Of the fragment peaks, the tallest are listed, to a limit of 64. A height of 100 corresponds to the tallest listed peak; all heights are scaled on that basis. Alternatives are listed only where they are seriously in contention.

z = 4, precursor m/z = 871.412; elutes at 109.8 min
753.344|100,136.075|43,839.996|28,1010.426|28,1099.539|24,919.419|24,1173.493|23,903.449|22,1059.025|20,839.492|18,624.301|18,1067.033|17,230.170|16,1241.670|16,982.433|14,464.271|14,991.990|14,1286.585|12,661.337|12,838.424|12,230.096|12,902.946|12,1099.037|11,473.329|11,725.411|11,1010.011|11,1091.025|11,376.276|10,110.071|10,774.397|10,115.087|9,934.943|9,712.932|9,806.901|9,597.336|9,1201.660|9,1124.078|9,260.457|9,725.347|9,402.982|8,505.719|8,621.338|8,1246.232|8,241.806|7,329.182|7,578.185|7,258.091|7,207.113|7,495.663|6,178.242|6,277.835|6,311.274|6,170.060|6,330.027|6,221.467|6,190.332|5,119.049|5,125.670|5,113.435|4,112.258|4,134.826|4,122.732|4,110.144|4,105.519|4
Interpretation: [TMT6plex]-AYC[Carbamidomethyl]EPC[Carbamidomethyl]YINTLEQC[Carbamidomethyl]SVC[Carbamidomethyl]SK[TMT6plex]PIM[Oxidation]ER - 0.90
Intensity explained: 50%
Cleavages seen: 8 of 23
Taxon: Felis catus
Measured neutral mass: 3481.619 Da
Peak annotations: 136.075 -> imm Y; 230.170 -> cleaved tag; 329.182 -> internal INT; 464.271 -> b(2); 597.336 -> y(5)-CH4SO; 624.301 -> b(3); 661.337 -> y(5); 725.347 -> a(4); 753.344 -> b(4); 902.946 -> y(13)-CH4SO²⁺; 903.449 -> y(13)-CH4SO²⁺ iso1; 934.943 -> y(13)²⁺; 982.433 -> a(6); 1010.426 -> b(6); 1067.033 -> y(16)-CH4SO²⁺; 1099.037 -> y(16)²⁺; 1099.539 -> y(16)²⁺ iso1; 1173.493 -> b(7); 1201.660 -> y(8)-CH4SO; 1286.585 -> b(8)

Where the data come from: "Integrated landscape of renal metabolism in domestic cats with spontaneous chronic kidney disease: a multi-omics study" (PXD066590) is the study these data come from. The sample was taken from Felis catus. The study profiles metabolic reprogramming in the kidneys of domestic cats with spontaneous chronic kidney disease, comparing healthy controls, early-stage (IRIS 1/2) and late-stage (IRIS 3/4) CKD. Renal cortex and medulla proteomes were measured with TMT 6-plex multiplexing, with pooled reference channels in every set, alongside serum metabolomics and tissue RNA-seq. Recorded for this sample: material: kidney medulla. The digestion used trypsin. Mass spectrometer: Orbitrap Fusion Lumos.